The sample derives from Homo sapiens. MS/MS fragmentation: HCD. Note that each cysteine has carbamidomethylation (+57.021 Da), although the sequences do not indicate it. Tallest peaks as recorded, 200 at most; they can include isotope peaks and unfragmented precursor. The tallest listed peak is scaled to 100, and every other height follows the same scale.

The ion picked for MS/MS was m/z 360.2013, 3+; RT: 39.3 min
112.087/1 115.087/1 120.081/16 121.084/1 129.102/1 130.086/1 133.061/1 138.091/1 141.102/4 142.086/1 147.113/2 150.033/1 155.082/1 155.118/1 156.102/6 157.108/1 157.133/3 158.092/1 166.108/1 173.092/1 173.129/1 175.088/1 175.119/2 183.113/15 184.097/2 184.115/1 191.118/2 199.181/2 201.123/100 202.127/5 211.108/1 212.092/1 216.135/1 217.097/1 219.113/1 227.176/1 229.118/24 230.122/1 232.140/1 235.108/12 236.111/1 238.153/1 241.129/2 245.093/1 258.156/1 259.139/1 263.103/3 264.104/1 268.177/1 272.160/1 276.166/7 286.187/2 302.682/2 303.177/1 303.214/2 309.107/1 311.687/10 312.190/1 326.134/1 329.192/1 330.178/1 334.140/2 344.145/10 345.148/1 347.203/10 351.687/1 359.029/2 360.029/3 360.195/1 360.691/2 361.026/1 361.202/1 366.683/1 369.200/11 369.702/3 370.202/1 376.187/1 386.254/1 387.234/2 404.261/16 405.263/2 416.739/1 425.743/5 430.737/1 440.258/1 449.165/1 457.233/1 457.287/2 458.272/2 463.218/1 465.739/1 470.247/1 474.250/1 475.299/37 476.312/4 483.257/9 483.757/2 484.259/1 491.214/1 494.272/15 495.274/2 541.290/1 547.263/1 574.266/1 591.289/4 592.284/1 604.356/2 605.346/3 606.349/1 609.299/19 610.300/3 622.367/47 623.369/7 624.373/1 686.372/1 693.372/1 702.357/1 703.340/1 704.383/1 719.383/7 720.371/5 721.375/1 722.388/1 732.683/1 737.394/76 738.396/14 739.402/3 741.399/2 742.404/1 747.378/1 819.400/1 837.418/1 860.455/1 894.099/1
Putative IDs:
1. LDIDFATRK | 99%
Modifications: none; Elemental formula: C48H79N13O15; Calculated mass: 1077.5819 Da; Precursor error: +0.2 ppm; Intensity explained: 77%; Protein: Retinol-binding protein 2 (RBP2, P50120); Residues: 24-32; Taxon: Homo sapiens; Neutral mass: 1077.582 Da; Residues the ladder does not order: none
Peak identities: 147.11 y1, 303.21 y2, 404.26 y3, 475.30 y4, 238.15 y4(2+), 622.37 y5, 311.69 y5(2+), 737.39 y6, 369.20 y6(2+), 425.74 y7(2+), 483.26 y8(2+), 229.12 b2, 457.23 b4, 129.10 y1-H2O, 130.09 y1-NH3, 286.19 y2-NH3, 386.25 y3-H2O, 387.23 y3-NH3, 457.29 y4-H2O, 458.27 y4-NH3, 604.36 y5-H2O, 605.35 y5-NH3, 302.68 y5-H2O(2+), 303.18 y5-NH3(2+), 719.38 y6-H2O, 720.37 y6-NH3, 416.74 y7-H2O(2+), 474.25 y8-H2O(2+), 211.11 b2-H2O, 201.12 a2, 155.08 AT-H2O internal, 173.09 AT internal, 191.12 FA-CO internal, 219.11 FA internal, 235.11 DF-CO internal, 258.16 TR internal, 263.10 DF internal, 329.19 ATR internal, 334.14 DFA internal, 344.15 DID internal, 376.19 IDF internal, 491.21 DIDF internal, 112.09 imm R-NH3, 120.08 imm F, 121.08 imm F 13C, 202.13 a2 13C, 230.12 b2 13C, 236.11 DF-CO internal 13C, 264.10 DF internal 13C, 312.19 y5(2+) 13C, 345.15 DID internal 13C, 369.70 y6(2+) 13C, 370.20 y6(2+) 13C2, 405.26 y3 13C, 483.76 y8(2+) 13C, 484.26 y8(2+) 13C2, 606.35 y5-NH3 13C, 623.37 y5 13C, 624.37 y5 13C2, 721.38 y6-NH3 13C, 738.40 y6 13C, 739.40 y6 13C2